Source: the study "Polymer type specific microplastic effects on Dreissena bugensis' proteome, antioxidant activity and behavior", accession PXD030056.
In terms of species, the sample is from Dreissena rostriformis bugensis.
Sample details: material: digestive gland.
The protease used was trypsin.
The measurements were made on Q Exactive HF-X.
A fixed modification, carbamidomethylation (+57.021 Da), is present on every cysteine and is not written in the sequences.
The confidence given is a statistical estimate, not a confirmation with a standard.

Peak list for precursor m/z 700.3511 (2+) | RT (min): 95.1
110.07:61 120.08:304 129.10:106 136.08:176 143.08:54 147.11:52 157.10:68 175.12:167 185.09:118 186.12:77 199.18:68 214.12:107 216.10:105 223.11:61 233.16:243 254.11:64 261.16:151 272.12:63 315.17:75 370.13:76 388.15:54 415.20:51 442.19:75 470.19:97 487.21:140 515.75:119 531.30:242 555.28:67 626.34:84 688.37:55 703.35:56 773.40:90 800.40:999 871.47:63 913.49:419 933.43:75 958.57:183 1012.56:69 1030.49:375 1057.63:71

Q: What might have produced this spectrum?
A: GDTNVLPGDVAWR
Estimated probability: 0.99

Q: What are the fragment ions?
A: 175.12 [y1] | 186.12 [int(NV-CO)] | 214.12 [int(NV)] | 216.10 [int(TN)] | 272.12 [int(GDV)] | 315.17 [int(TNV)] | 370.13 [b4-H2O] | 388.15 [b4] | 470.19 [b5-NH3] | 487.21 [b5] | 531.30 [y4] | 703.35 [y6] | 800.40 [y7] | 913.49 [y8] | 1012.56 [y9]

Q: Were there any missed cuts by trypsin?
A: It has none.

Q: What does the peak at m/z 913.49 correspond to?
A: The annotation at m/z 913.49 is y8, which stands for the last 8 residues (LPGDVAWR), charge 1+.